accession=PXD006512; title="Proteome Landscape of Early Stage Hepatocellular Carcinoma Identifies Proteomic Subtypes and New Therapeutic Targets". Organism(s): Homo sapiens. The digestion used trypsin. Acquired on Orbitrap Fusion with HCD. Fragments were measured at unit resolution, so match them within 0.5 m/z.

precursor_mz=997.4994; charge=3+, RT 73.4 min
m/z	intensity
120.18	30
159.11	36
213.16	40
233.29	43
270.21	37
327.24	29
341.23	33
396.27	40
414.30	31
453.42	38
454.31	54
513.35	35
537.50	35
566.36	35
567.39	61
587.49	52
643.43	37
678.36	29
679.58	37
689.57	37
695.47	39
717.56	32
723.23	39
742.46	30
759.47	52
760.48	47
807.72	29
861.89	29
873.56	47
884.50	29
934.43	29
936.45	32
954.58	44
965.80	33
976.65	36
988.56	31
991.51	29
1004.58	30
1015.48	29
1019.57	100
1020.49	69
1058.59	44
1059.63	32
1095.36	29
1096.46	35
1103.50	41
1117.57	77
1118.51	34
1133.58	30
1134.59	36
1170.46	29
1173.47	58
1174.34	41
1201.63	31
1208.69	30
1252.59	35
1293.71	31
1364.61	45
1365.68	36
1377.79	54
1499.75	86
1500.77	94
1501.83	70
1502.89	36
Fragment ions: 341.23 = y3 | 454.31 = y4 | 567.39 = y5 | 695.47 = y6 | 1019.57 = y9 | 1133.58 = y10 | 1293.71 = y11 | 1364.61 = y12 | 1095.36 = y21++ | 327.24 = b3 | 414.30 = b4 | 513.35 = b5 | 1173.47 = b12 | 679.58 = b14++ | 678.36 = y6-NH3 | 396.27 = b4-H2O | 566.36 = b6-H2O | 213.16 = y2 or b2 | 991.51 = parent-H2O+++ | 1020.49 = y9 isotope | 1174.34 = b12 isotope | 1365.68 = y12 isotope
Candidate: LVNSVAGC[+57.0215]ADDALAGLVAC[+57.0215]NPNLQLLQGH (prob. 99%)
Modified residues: carbamidomethylation on C8 and carbamidomethylation on C19; Chemical formula: C126H208N38O42S2; Monoisotopic mass: 2989.4750 Da; Mass error: +0.5 ppm; Bond coverage: 14 of 28; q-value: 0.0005; Protein's organism: Homo sapiens; Precursor neutral mass: 2989.476 Da; Peptide ends: one end was not made by the enzyme; Stretches of unproven order: L1-N3, A6-C8, A9-A12, L13-A14, G15-V17, P21-L23, Q27-H29